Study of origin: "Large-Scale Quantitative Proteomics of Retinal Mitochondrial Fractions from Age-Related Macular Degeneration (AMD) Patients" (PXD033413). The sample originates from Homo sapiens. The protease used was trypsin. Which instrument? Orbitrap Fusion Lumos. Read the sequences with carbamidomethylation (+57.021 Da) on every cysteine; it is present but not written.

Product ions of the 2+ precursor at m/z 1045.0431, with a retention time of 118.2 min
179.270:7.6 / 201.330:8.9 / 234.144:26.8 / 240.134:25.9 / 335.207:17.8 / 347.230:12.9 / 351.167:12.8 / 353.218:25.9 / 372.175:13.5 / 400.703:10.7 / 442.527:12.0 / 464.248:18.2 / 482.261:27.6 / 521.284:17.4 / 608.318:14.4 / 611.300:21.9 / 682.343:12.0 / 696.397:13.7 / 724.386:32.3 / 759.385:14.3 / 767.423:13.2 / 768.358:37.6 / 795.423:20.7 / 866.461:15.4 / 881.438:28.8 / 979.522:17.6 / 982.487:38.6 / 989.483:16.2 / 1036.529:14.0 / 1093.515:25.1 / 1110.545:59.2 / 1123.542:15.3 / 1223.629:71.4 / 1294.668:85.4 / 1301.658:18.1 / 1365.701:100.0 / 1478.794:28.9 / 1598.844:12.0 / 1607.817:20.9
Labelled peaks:
234.144 → y2 +SK
347.230 → y3 +I
768.358 → y7
881.438 → y8 +L
982.487 → y9 +T
1110.545 → y10 +Q
1223.629 → y11 +L
1294.668 → y12 +A
1365.701 → y13 +A
1478.794 → y14 +L
1607.817 → y15 +E
240.134 → b2 +(-17.03)-QK
353.218 → b3 +L
482.261 → b4 +E
611.300 → b5 +E
724.386 → b6 +L
795.423 → b7 +A
866.461 → b8 +A
1093.515 → y10-NH3
335.207 → b3-H2O
464.248 → b4-H2O
696.397 → a6
1036.529 → prec-NH3^2
372.175 → internal-LEE
Assignment: (-17.03)-QKLEELAALQTLCSSSISK
Conf.: 0.99
Elemental formula: C89H153N23O32S | Monoisotopic mass: 2088.0773 Da | Mass error: -2.7 ppm | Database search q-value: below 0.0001 | Protein: Transmembrane protein 120B (TMEM120B, A0PK00) | Neutral mass: 2088.072 Da